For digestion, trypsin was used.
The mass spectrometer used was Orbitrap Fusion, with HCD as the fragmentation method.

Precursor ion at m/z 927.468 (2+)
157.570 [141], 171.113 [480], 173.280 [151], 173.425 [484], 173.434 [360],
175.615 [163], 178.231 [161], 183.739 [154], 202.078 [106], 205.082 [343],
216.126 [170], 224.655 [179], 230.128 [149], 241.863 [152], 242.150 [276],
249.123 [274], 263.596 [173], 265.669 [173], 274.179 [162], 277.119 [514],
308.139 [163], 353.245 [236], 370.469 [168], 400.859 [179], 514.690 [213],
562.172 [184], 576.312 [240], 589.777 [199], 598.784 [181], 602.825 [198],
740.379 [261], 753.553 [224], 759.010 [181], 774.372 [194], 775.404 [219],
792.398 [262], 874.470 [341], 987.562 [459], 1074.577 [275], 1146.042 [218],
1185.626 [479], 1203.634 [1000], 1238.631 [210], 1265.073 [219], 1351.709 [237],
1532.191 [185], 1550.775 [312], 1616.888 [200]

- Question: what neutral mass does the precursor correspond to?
  The calculation (m/z − 1.00728) × 2 returns 1852.921 Da.

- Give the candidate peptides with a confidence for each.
  GILQPHEVLSEFEAVAD
Reliability: high

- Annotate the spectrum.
  b2	171.11
y2	205.08
int. AVA	242.15
int. PHEVL	576.31
b13^2+	740.38
b7	775.40
b8	874.47
b9	987.56
b10	1074.58
b11-H2O	1185.63
b11	1203.63
b14	1550.78